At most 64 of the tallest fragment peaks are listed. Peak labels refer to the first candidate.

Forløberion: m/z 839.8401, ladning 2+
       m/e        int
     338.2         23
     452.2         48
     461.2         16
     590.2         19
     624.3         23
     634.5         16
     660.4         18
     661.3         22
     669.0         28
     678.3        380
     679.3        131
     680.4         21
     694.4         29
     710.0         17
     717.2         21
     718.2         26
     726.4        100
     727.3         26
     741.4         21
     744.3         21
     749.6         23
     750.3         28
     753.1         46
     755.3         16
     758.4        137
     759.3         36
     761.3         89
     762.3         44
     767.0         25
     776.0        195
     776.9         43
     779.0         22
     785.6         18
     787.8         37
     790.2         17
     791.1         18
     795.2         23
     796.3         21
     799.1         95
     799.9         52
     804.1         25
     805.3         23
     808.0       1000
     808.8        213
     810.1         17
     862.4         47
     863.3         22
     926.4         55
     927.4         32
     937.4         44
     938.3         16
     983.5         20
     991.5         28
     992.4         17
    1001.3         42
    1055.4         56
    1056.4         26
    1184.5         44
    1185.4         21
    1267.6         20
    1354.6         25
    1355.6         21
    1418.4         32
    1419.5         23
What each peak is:
678.3  y5
758.4  y12(2+)
679.3  y5 13C
1055.4  y8
926.4  y7
452.2  y3
753.1  b6
1184.5  y9
1001.3  b8
1418.4  y11
927.4  y7 13C
1056.4  y8 13C
624.3  b5
1419.5  y11 13C
338.2  y2
661.3  y5-17
1185.4  y9 13C
Best candidate: YPSM[+15.9949]EETM[+15.9949]PENYR (confidence 0.98)
Mods: oxidation on M4 and oxidation on M8; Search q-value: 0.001; From protein: pyruvate, phosphate dikinase (TCDM_00696, V5BBD4); Organism: Trypanosoma cruzi; Order taken from the database: S3-M4, T7-M8, P9-E10, Y12-R13

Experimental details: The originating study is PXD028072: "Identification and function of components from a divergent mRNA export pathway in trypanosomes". Biological source: Trypanosoma cruzi Dm28c. Sample details: strain: Dm28c; genotype: wild type. The digestion used trypsin. Acquisition instrument: LTQ Orbitrap XL ETD. Fragments were measured at unit resolution, so match them within 0.5 m/z.